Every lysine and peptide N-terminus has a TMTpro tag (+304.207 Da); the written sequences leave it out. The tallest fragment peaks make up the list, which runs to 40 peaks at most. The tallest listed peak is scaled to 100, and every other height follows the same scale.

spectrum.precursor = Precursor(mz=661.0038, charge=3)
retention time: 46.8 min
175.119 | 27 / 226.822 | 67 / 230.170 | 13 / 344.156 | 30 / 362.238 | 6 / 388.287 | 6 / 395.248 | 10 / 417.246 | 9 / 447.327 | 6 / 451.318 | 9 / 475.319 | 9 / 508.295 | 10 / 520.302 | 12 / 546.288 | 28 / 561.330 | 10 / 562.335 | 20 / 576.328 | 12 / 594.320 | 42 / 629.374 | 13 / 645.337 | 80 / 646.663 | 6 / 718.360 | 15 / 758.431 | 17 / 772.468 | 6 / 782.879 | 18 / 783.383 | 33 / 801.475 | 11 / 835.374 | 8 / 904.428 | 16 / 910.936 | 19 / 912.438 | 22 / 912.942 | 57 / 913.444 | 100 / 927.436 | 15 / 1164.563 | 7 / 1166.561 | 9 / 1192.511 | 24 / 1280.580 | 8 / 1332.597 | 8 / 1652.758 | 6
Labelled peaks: y1 +R (175.12); y3 +IE (417.25); y4 +E (546.29); y7 +SSD (835.37); y10 +PEM (1192.51); b2 +NT (520.30); b4++ +LR (395.25); b6++ +PE (508.30); b10++ (718.36); b11++ +E (782.88); b4-NH3 (772.47); b11++ isotope (783.38)
Candidate peptides: {"NTLRPEMSSDEIER": 0.99}
Modifications: only the fixed ones
Formula: C75[13C]7H138N22[15N]2O30S
Matched intensity: 24%
Bond coverage: 7 of 13
Observed mass: 1979.990 Da

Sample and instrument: Digested with trypsin. The instrument in this experiment was Orbitrap Fusion Lumos.